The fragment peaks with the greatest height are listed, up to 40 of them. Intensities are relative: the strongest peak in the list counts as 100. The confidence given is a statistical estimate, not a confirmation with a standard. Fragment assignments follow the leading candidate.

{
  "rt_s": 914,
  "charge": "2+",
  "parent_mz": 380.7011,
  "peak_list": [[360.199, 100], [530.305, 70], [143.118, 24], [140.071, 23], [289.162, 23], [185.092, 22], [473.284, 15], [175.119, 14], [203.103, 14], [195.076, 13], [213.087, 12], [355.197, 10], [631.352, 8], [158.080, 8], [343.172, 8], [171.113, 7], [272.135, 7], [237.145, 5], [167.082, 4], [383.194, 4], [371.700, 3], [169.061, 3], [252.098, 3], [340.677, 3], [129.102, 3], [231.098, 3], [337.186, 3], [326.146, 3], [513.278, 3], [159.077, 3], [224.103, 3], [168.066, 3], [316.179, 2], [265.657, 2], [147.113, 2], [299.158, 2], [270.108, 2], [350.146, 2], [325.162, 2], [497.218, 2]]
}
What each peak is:
175.119  y(1)
289.162  y(2)
360.199  y(3)
473.284  y(4)
237.145  y(4) 2+
530.305  y(5)
265.657  y(5) 2+
631.352  y(6)
316.179  y(6) 2+
231.098  b(2)
272.135  y(2)-NH3
343.172  y(3)-NH3
513.278  y(5)-NH3
213.087  b(2)-H2O
270.108  b(3)-H2O
383.194  b(4)-H2O
203.103  a(2)
371.700  precursor-H2O 2+
143.118  internal GL-CO
159.077  internal TG
171.113  internal GL
Suggested sequence: ETGLANR [confident]
Modified residues: none
Molecular formula: C30H53N11O12
Calculated mass: 759.3875 Da
Explained intensity: 74%
Bonds covered: 6 of 6
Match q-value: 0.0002
Neutral mass: 759.388 Da
Residues the ladder does not order: none

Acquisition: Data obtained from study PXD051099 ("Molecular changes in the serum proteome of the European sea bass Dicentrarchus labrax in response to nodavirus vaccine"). The sample was sourced from Dicentrarchus labrax. Conditions of this sample: material: blood serum. Enzyme: trypsin. What were the spectra measured on? Orbitrap Exploris 480.